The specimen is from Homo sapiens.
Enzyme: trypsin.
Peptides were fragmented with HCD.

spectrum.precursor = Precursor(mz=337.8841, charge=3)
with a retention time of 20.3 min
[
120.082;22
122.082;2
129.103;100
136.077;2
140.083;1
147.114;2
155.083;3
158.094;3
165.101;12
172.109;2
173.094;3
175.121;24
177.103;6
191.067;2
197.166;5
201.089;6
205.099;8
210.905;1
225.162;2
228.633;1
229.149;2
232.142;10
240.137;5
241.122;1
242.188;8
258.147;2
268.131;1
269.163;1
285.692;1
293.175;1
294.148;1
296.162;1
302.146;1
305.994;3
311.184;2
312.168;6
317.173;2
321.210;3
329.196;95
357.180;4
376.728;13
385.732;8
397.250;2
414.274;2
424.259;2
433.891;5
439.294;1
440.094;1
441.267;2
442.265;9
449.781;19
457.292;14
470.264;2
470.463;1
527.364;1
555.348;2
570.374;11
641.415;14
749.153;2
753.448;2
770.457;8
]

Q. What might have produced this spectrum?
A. LKEALKPGR 99%

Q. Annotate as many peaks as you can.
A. {"155.083": "int. PG", "158.094": "y1-NH3", "165.101": "y3^2", "173.094": "int. EA-CO", "175.121": "y1", "201.089": "int. EA", "225.162": "b2-NH3", "229.149": "y4^2", "232.142": "y2", "240.137": "int. KE-H2O", "242.188": "b2", "258.147": "int. KE", "285.692": "y5^2", "311.184": "y3-H2O", "312.168": "y3-NH3", "321.210": "y6^2", "329.196": "y3", "376.728": "y7-H2O^2", "385.732": "y7^2", "414.274": "a4", "424.259": "b4-H2O", "441.267": "y8-NH3^2", "442.265": "b4", "449.781": "y8^2", "457.292": "y4", "570.374": "y5", "641.415": "y6", "770.457": "y7"}

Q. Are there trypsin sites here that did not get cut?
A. The missed-cleavage count is 1, with no cut after K2.

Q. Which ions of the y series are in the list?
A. y1, y2, y3, y4, y5, y6, y7 and y8.

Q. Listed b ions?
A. b2 and b4.